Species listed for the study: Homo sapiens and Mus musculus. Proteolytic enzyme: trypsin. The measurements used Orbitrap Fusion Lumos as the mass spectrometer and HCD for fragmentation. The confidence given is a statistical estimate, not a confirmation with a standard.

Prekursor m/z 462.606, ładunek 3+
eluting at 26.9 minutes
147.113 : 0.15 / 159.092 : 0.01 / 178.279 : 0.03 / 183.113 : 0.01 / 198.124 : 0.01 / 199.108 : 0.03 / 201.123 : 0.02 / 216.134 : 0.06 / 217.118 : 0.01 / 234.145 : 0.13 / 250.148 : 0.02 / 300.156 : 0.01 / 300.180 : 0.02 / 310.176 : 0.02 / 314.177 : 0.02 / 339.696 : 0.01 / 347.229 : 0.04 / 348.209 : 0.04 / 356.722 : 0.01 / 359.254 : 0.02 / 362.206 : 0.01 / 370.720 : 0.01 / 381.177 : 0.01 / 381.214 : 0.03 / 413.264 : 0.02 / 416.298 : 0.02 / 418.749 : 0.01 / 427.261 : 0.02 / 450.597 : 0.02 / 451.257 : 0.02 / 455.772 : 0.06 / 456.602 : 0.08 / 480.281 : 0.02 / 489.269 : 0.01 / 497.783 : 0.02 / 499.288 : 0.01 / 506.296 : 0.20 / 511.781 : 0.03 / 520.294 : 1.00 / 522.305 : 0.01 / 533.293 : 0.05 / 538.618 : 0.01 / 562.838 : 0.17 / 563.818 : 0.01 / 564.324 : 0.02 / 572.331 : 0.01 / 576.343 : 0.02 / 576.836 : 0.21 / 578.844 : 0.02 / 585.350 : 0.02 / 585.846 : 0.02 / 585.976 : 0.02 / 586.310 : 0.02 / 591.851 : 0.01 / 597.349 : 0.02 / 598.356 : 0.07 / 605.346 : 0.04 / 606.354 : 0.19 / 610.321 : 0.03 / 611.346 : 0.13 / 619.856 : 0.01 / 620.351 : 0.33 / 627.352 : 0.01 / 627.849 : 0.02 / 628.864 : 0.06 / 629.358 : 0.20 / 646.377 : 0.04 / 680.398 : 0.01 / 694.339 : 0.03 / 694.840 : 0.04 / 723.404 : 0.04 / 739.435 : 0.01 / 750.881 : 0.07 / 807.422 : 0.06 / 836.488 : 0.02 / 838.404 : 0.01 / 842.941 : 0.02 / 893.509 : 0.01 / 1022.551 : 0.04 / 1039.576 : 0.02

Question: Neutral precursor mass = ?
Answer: (m/z − 1.00728) × 3 = 1384.796 Da.

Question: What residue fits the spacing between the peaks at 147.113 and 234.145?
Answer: Gap 87.032: serine (S), residue mass 87.032.

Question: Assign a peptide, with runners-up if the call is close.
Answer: WRRQIIGEISK
Posterior probability: 99%

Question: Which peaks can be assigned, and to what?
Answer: y1 = 147.113; Imm-W = 159.092; IS-H2O internal = 183.113; IS internal = 201.123; y2-H2O = 216.134; y2-NH3 = 217.118; y2 = 234.145; b3^2 = 250.148; IGE internal = 300.156; b4^2 = 314.177; y3 = 347.229; b5-NH3^2 = 362.206; b5^2 = 370.720; b6-NH3^2 = 418.749; b6^2 = 427.261; b7^2 = 455.772; p-H2O^3 = 456.602; b3 = 499.288; b8-NH3^2 = 511.781; b8^2 = 520.294; y5 = 533.293; b9^2 = 576.836; y10-NH3^2 = 591.851; b4-NH3 = 610.321; b10-H2O^2 = 611.346; b10^2 = 620.351; b4 = 627.352; y6 = 646.377; b5-NH3 = 723.404; b6-NH3 = 836.488; b7-NH3 = 893.509; b8-NH3 = 1022.551; b8 = 1039.576